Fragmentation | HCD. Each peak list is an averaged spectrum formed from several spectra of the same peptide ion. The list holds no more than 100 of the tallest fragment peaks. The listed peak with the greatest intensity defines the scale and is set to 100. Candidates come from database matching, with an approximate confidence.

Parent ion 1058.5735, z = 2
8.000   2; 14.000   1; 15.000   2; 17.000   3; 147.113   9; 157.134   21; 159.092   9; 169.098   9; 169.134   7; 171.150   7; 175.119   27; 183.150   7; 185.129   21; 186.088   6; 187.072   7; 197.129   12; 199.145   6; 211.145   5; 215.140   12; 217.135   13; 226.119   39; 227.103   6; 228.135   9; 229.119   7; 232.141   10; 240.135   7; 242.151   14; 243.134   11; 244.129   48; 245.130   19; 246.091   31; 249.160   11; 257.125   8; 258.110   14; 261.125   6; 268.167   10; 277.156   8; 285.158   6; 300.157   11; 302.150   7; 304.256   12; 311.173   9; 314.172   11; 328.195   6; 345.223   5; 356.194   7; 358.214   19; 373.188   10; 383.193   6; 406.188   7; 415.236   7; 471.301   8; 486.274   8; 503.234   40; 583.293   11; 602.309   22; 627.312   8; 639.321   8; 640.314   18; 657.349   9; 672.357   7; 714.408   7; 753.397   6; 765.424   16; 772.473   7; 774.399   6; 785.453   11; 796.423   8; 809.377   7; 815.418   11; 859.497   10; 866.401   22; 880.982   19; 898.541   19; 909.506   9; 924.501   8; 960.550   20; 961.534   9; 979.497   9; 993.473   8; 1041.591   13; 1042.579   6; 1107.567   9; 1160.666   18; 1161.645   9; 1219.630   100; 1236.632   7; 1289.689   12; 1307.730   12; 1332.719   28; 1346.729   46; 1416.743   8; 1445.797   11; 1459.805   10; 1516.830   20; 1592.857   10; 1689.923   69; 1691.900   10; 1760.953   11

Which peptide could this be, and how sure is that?
AIGNPFGLGETVTSGIVSALGR (confidence 0.99)

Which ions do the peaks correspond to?
1346.729 [y14], 175.119 [y1], 185.129 [b2], 157.134 [a2], 960.550 [y10], 1516.830 [y16], 880.982 [y18(2+)], 640.314 [b7-NH3], 1160.666 [y12], 242.151 [b3], 583.293 [b6-NH3], 300.157 [LGE internal], 1760.953 [y18], 859.497 [y9], 1459.805 [y15], 232.141 [y2], 228.135 [GLG internal], 639.321 [b7-H2O], 486.274 [y5-NH3], 772.473 [y8], 356.194 [b4], 302.150 [PFG internal], 415.236 [PFGL internal], 328.195 [y3-NH3], 1042.579 [y11-NH3], 285.158 [IGN internal], 753.397 [b8-NH3], 345.223 [y3]

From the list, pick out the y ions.
y1, y2, y3, y8, y9, y10, y12, y14, y15, y16 and y18.

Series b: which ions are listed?
b2, b3 and b4.